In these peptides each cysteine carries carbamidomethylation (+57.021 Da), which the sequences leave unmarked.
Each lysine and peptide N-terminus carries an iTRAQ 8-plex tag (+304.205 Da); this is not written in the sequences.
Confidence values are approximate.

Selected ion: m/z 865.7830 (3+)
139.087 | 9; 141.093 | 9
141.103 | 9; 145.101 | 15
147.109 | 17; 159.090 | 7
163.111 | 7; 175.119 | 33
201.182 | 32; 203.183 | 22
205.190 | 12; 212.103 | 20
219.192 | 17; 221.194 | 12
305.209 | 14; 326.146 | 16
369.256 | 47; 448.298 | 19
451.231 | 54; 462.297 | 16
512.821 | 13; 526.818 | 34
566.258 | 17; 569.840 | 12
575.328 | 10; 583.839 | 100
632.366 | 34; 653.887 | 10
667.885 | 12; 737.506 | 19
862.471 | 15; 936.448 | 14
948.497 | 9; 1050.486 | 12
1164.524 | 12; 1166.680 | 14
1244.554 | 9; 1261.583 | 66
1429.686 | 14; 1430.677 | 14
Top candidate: KWENPAPNNAGLEDFER (0.99)
PTMs: only the fixed ones; Theoretical neutral mass: 2594.3339 Da; Matched intensity: 69%; Bonds covered: 12 of 16; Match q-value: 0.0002; Precursor neutral mass: 2594.327 Da
Fragment matches: 159.09 imm W; 175.12 y_1; 212.10 int. NP; 326.15 int. PNN; 369.26 b_1 2+; 451.23 y_3; 462.30 b_2 2+; 526.82 b_3 2+; 566.26 y_4; 575.33 b_4-NH3 2+; 583.84 b_4 2+; 632.37 b_5 2+; 667.89 b_6 2+; 737.51 b_1; 936.45 y_8; 1050.49 y_9; 1164.52 y_10; 1166.68 b_4; 1244.55 y_11-NH3; 1261.58 y_11; 1429.69 y_13; 1430.68 y_13 isotope

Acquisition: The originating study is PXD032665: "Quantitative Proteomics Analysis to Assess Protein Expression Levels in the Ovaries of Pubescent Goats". Sample origin: Capra hircus. Protein digestion was performed with trypsin. The mass spectrometer used for acquisition was Q Exactive HF.